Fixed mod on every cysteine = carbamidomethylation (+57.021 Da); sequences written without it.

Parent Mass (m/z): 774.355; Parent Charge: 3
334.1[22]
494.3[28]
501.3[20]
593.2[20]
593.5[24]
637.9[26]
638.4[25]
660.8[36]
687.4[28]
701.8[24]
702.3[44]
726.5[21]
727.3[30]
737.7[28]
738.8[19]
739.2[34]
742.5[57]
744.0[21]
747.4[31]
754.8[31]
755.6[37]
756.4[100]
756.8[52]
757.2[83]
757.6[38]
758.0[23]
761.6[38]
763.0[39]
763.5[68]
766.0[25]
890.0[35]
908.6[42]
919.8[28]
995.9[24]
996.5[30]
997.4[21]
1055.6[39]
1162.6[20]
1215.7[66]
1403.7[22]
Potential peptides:
1. YGLRYDDLYDQYYSMDIK [90%]
Modified residues: none; Matched intensity: 26%; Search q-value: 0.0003
Peak labels:
334.1[22] b3+
494.3[28] n/a
501.3[20] n/a
593.2[20] n/a
593.5[24] y5+
637.9[26] b10++
638.4[25] n/a
660.8[36] n/a
687.4[28] n/a
701.8[24] n/a
702.3[44] b11++
726.5[21] n/a
727.3[30] n/a
737.7[28] n/a
738.8[19] n/a
739.2[34] n/a
742.5[57] n/a
744.0[21] n/a
747.4[31] n/a
754.8[31] n/a
755.6[37] n/a
756.4[100] y6+
756.8[52] n/a
757.2[83] n/a
757.6[38] n/a
758.0[23] n/a
761.6[38] n/a
763.0[39] n/a
763.5[68] n/a
766.0[25] n/a
890.0[35] n/a
908.6[42] b14++
919.8[28] y7+
995.9[24] n/a
996.5[30] b8+
997.4[21] b8+ isotope
1055.6[39] n/a
1162.6[20] y9+
1215.7[66] n/a
1403.7[22] n/a

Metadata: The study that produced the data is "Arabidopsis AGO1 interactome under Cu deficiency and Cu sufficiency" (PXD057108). The specimen is from Arabidopsis thaliana. The study searches for proteins interacting with ARGONAUTE 1 (AGO1) in Arabidopsis seedlings grown under copper deficiency or copper sufficiency. Twin-Strep-tagged AGO1 complexes from independent transgenic lines were affinity purified and identified by tandem MS, with a TST-GFP line as a control for nonspecific binding. Seedlings grown 12 days on Cu-sufficient or Cu-deficient plates; TST-AGO1 complexes purified on Strep-Tactin XT; short SDS-PAGE, in-gel trypsin digestion, C18 desalting; nanoLC C18 60 min gradient, Orbitrap Fusion positive DDA Top50 with CID ion-trap MS/MS. Sample conditions: strain: Col-0; material: seedlings; time: 12 days growth; extract: Strep-Tactin affinity purification of TST-AGO1 complexes. Digestion enzyme: trypsin. MS instrument: Orbitrap Fusion | fragmentation: CID. Fragment tolerance: 0.5 m/z.